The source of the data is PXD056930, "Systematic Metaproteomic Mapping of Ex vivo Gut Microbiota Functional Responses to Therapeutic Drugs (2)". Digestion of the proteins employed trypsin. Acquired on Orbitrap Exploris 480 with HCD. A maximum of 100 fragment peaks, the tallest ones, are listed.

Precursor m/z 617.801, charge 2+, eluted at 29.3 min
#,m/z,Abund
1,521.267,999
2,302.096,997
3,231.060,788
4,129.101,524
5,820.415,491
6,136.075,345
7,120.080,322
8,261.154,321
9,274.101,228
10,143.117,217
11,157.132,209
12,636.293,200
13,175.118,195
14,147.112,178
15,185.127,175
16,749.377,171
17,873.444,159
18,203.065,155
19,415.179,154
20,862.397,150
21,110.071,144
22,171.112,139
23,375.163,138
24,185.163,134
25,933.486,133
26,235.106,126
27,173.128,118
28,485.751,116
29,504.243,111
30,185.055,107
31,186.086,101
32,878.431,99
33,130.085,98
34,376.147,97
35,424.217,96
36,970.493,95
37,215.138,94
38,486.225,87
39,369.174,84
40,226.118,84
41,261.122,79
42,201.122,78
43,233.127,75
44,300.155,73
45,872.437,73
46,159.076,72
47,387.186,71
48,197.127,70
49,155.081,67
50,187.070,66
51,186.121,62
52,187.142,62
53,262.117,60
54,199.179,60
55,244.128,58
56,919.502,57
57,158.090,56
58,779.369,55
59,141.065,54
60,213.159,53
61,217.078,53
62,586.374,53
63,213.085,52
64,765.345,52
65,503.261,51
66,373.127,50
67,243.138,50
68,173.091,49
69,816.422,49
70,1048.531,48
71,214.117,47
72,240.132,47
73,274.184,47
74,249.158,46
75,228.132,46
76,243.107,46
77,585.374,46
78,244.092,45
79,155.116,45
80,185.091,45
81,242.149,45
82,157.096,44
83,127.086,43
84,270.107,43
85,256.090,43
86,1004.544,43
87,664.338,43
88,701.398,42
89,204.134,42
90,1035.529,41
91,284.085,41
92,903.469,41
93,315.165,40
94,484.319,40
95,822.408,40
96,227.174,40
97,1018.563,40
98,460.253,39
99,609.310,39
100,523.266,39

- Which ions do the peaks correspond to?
  * 147.112 = y1
* 261.154 = y2
* 424.217 = y3
* 521.267 = y4
* 636.293 = y5
* 749.377 = y6
* 820.415 = y7
* 231.060 = b2
* 302.096 = b3
* 415.179 = b4
* 129.101 = y1-H2O
* 130.085 = y1-NH3
* 244.128 = y2-NH3
* 503.261 = y4-H2O
* 504.243 = y4-NH3
* 284.085 = b3-H2O
* 203.065 = a2
* 274.101 = a3
* 387.186 = a4
* 157.132 = int. AL-CO
* 159.076 = int. DA-CO
* 185.091 = int. DP-CO
* 185.127 = int. AL
* 187.070 = int. DA
* 213.085 = int. DP
* 233.127 = int. PY-CO
* 261.122 = int. PY
* 300.155 = int. DAL
* 375.163 = int. PYN
* 376.147 = int. DPY
* 136.075 = Y immonium

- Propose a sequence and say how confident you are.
  DDALAIDPYNK (prob. 0.99)

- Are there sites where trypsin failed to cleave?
  None were missed.

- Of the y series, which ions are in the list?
  y1, y2, y3, y4, y5, y6 and y7.

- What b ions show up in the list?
  b2, b3 and b4.

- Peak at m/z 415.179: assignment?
  m/z 415.179 is identified as b4, representing the first 4 residues (DDAL), charge 1+.